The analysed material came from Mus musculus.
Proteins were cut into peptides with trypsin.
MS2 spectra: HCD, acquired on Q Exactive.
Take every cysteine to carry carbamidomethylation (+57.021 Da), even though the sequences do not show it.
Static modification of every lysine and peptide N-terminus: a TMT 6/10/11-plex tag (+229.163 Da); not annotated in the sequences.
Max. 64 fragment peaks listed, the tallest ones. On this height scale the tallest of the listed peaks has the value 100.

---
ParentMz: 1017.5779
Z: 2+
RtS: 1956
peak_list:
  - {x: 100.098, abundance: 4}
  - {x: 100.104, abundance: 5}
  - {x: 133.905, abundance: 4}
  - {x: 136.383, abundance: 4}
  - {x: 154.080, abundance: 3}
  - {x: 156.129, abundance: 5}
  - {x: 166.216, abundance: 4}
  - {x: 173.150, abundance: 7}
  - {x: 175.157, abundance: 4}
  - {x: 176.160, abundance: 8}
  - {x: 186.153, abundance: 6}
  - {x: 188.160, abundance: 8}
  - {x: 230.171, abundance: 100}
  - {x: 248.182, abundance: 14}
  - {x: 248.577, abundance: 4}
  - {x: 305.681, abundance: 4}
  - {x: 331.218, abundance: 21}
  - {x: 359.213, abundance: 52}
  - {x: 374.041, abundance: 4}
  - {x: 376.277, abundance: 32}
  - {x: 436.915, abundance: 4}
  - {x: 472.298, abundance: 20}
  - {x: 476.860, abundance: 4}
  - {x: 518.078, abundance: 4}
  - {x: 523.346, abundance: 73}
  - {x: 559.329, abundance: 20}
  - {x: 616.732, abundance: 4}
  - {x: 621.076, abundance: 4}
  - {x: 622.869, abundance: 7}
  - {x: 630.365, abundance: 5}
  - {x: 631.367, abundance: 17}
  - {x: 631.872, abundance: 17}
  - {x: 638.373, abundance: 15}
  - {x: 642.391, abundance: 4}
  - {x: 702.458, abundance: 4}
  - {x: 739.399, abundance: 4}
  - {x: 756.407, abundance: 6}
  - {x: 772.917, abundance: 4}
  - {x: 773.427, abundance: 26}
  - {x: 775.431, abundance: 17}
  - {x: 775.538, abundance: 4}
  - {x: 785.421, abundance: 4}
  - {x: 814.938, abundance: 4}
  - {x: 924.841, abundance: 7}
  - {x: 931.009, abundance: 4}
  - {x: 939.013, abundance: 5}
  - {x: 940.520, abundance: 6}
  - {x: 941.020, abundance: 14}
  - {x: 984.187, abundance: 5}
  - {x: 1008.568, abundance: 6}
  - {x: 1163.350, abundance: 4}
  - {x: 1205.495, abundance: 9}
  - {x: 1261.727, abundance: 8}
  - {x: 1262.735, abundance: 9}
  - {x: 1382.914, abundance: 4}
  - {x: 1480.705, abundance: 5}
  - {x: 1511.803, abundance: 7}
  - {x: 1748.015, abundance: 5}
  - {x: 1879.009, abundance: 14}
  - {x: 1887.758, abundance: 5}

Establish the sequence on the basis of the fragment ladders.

The precursor m/z of 1017.5779 at charge 2+ translates to a neutral mass of 2033.141 Da.

y ladder, starting at 19.018 for water plus a proton, read from the C-terminus:
y1 376.277: +357.259 = K(+229.16)
y2 523.346: +147.069 = F
y3 638.373: +115.027 = D
y4 775.431: +137.058 = H
y6 1261.727: +486.296 = perhaps E + K(+229.16) (order unknown)
From the last y ion to the whole peptide (MH+): 772.42 = unidentified residues

From a start of one proton (1.007), the b ions read from the N-terminal end:
b1 359.213: +358.206 = E with the terminal +229.16
b2 472.298: +113.085 = L/I
b3 559.329: +87.031 = S
b5 773.427: +214.098 = perhaps D + V (order unknown)
b 1511.803: +738.376 = unidentified residues
Gap from the last b ion to MH+ - H2O: 504.33 = perhaps F + K(+229.16) (order unknown)

Sequence with mass gaps: ELS<214.098><486.296>HDFK. L stands for leucine or isoleucine, which have the same mass.

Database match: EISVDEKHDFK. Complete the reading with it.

VD accounts for the 214.098 gap (calc. 214.095).
EK[TMT6plex] accounts for the 486.296 gap (calc. 486.300).
The whole peptide comes to 2033.140 Da, against 2033.141 measured.

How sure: 99%
Identified fragments: 230.17 (tag ion); 331.22 (a1); 359.21 (b1); 376.28 (y1); 472.30 (b2); 523.35 (y2); 559.33 (b3); 630.37 (b7++); 631.37 (y6++); 631.87 (y6++ isotope); 638.37 (y3); 739.40 (DEKH internal); 756.41 (b9++); 773.43 (b5); 775.43 (y4); 1008.57 (p-H2O++); 1261.73 (y6); 1262.74 (y6 isotope); 1511.80 (b9)